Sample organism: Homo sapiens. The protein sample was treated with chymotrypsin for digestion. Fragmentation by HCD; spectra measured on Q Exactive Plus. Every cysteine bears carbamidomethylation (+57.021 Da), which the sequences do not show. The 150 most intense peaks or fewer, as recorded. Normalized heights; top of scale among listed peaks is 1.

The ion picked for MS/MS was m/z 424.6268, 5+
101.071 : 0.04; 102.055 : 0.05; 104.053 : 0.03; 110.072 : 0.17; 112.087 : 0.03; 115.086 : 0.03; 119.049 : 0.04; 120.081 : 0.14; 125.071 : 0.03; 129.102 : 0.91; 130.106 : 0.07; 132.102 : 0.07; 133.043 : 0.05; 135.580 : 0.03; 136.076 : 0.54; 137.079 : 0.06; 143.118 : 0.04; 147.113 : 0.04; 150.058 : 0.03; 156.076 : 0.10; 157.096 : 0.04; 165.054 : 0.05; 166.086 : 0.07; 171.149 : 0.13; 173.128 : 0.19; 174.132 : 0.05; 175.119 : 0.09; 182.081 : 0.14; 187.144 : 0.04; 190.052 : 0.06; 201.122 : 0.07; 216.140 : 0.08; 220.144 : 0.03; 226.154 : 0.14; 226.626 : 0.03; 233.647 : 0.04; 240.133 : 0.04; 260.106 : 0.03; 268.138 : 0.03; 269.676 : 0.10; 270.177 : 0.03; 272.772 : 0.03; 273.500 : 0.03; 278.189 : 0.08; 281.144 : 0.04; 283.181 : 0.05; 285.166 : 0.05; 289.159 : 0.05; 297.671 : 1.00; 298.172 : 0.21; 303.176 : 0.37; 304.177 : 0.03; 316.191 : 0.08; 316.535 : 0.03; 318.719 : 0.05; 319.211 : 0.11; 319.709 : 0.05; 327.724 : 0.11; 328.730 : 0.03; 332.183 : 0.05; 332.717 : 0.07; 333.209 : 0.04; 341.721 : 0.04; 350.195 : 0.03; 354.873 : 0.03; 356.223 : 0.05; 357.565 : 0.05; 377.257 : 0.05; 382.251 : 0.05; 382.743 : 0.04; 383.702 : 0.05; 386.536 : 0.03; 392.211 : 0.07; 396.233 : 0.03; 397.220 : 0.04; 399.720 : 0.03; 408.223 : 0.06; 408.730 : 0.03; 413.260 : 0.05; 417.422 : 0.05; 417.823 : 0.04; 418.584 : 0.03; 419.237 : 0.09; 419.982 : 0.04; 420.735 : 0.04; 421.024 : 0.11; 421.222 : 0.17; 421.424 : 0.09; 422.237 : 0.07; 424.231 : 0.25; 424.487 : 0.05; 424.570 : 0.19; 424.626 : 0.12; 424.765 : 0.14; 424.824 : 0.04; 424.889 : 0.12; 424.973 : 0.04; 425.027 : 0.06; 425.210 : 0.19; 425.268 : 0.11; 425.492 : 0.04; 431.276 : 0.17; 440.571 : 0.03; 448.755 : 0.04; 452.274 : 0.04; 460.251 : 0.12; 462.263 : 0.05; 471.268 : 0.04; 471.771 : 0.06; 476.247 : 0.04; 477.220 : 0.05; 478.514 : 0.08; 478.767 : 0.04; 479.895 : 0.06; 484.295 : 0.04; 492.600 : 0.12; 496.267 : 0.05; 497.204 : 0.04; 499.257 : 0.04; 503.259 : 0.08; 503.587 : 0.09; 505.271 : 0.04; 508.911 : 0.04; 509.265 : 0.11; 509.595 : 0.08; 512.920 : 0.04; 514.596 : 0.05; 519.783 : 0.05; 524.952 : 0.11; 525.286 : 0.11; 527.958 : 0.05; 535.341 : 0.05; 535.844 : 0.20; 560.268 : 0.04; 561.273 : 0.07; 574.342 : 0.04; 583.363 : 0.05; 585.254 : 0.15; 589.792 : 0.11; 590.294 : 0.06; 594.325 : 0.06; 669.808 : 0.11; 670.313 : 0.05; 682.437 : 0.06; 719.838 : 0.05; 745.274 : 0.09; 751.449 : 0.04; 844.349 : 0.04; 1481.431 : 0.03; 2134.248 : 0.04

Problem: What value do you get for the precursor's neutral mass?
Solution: With 1.00728 as the proton mass, (m/z − 1.00728) × 5 = 2118.098 Da.

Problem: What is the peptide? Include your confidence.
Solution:
  QRKAVVVCPKDEDYKQR (confidence 99%)

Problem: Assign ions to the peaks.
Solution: 101.071 is a1, 102.055 is imm E, 112.087 is imm R-NH3, 133.043 is imm C(cam), 136.076 is imm Y, 137.079 is imm Y isotope, 175.119 is y1, 216.140 is y3++, 233.647 is b4-H2O++, 268.138 is b2-NH3, 283.181 is b5-H2O++, 285.166 is b2, 289.159 is y4-NH3++, 297.671 is y4++, 298.172 is y4++ isotope, 303.176 is y2, 304.177 is y2 isotope, 332.717 is b6-H2O++, 333.209 is b6-NH3++, 341.721 is b6++, 382.251 is b7-H2O++, 382.743 is b7-NH3++, 396.233 is b3-NH3, 413.260 is b3, 421.024 is prec-H2O^5, 421.222 is prec-NH3^5, 421.424 is prec-NH3^5 isotope, 424.626 is prec^5, 424.824 is prec^5 isotope, 425.027 is prec^5 2nd isotope, 431.276 is y3, 462.263 is b8-H2O++, 471.268 is b8++, 477.220 is y7++, 479.895 is y11+++, 484.295 is b4, 509.265 is b13+++, 509.595 is b13+++ isotope, 512.920 is y12+++, 583.363 is b5, 585.254 is int PKDED, 589.792 is y9++, 590.294 is y9++ isotope, 594.325 is y4, 669.808 is y10++, 670.313 is y10++ isotope, 682.437 is b6

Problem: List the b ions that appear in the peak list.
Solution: b2, b3, b4, b5, b6, b8 and b13.

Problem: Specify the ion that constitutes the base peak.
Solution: Peak at m/z 297.671, assigned y4++: the last 4 residues (YKQR), charge 2+.

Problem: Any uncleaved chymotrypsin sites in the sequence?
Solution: 1 left uncut: after Y14.

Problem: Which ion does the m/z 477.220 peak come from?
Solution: m/z 477.220 is identified as y7++, representing the last 7 residues (DEDYKQR), charge 2+.